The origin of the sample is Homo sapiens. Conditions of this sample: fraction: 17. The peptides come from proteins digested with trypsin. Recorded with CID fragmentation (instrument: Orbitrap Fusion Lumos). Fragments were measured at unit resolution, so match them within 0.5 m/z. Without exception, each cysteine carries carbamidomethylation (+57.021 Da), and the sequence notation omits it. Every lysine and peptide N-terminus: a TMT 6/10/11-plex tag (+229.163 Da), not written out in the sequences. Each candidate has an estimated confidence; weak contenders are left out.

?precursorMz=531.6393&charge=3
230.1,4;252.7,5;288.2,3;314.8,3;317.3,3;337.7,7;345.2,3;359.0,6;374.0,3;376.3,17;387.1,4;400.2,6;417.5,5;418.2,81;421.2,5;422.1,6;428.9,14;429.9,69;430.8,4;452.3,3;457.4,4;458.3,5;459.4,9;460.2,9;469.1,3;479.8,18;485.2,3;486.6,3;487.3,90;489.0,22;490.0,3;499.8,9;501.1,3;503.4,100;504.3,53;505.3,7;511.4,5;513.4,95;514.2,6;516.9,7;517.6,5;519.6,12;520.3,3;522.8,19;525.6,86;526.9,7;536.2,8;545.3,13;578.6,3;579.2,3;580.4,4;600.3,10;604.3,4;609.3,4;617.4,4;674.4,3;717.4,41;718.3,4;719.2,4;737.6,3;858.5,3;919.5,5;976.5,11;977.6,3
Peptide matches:
1. DVFQQEIQK 98%
Formula: C66[13C]8H119N15[15N]2O21 | Calculated mass: 1591.8976 Da | Precursor mass error: -0.9 ppm | Cleavages seen: 4 of 8 | Source protein: A-kinase anchor protein 9 (AKAP9, Q99996) | Position in protein: 2081-2089 | Order taken from the database: V2-E6
Assigned peaks:
mz,ion
317.3,a1
345.2,b1
376.3,y1
428.9,y5-H2O^2+
479.8,b6-H2O^2+
487.3,y2-NH3
489.0,b6^2+
525.6,precursor-H2O^3+
545.3,b7^2+
600.3,y3-NH3 or b8-H2O^2+
617.4,y3
976.5,b6
977.6,b6 isotope